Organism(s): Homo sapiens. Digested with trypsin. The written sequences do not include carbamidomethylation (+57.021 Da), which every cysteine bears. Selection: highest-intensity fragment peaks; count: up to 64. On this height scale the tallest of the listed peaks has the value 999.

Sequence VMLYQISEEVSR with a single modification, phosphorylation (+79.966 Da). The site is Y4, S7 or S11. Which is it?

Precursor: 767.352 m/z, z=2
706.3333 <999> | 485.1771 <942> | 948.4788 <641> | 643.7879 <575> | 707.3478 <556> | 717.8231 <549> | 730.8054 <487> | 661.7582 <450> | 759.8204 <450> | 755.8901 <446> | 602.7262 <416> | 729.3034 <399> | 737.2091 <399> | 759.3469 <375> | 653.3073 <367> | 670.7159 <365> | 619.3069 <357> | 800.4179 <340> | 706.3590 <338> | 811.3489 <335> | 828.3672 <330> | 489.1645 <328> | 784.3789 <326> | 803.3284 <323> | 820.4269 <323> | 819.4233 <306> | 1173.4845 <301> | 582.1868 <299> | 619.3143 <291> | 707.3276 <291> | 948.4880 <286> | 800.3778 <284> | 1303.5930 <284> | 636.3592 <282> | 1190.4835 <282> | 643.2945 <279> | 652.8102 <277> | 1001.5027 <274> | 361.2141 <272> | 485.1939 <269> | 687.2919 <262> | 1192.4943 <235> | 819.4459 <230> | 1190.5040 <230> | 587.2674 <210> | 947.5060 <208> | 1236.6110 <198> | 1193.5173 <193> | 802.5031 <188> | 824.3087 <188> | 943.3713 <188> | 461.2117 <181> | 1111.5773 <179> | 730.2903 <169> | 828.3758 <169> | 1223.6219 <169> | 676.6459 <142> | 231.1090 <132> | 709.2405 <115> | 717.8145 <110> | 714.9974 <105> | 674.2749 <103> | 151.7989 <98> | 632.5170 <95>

Site: Y4. Peptide: VMLY[+79.9663]QISEEVSR. Agreement with y6+ at 706.3333, y7+ at 819.4233 and b6+ at 828.3758 is found for Y4 but not for S7. Modification at Y4 explains y5+ at 619.3069, y6+ at 706.3333 and y7+ at 819.4233; modification at S11 does not.

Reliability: firm
Identified fragments: 361.2141 -> y3+; 619.3069 -> y5+; 706.3333 -> y6+; 819.4233 -> y7+; 1190.5040 -> y9+; 1303.5930 -> y10+; 717.8231 -> y11++; 828.3758 -> b6+; 1173.4845 -> b9+; 643.2945 -> y10-H2O++; 643.7879 -> y10-NH3++; 811.3489 -> b6-NH3+; 800.3778 -> a6+; 485.1771 -> internal LY[+79.9663]Q; 820.4269 -> y7+ isotope